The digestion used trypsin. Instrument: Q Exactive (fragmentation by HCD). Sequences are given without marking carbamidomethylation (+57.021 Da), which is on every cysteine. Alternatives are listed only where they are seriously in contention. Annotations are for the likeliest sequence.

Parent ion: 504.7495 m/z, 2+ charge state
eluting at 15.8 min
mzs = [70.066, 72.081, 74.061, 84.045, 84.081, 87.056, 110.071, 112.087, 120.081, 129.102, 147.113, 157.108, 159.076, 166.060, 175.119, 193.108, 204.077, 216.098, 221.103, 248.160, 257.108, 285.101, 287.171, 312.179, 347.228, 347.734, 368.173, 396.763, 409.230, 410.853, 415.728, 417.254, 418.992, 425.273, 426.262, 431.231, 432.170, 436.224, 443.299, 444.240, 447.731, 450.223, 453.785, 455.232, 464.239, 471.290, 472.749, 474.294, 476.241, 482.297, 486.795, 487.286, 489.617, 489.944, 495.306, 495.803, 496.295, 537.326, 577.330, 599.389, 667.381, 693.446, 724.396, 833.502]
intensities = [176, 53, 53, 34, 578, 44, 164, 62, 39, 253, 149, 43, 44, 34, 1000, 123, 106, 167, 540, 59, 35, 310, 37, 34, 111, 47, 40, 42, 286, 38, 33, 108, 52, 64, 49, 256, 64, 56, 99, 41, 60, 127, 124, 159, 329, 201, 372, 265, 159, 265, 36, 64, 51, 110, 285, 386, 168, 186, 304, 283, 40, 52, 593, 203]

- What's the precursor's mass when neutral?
  Subtract 1.00728 from the m/z and multiply the result by 2: 1007.484 Da.

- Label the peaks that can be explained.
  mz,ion
74.061,Imm-T
84.081,Imm-K-NH3
110.071,Imm-H
120.081,Imm-F
129.102,y1-H2O
147.113,y1
221.103,b2-CH4SO
248.160,y2
257.108,a2
285.101,b2
368.173,b3-CH4SO
431.231,y6(2+)
432.170,b3
472.749,precursor-CH4SO(2+)
577.330,y4
724.396,y5

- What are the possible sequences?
  #1 M(ox)HFSK(gg)TK (99%)

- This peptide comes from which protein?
  Translocating chain-associated membrane protein 1 (Tram1, Q91V04), residues 109 to 115.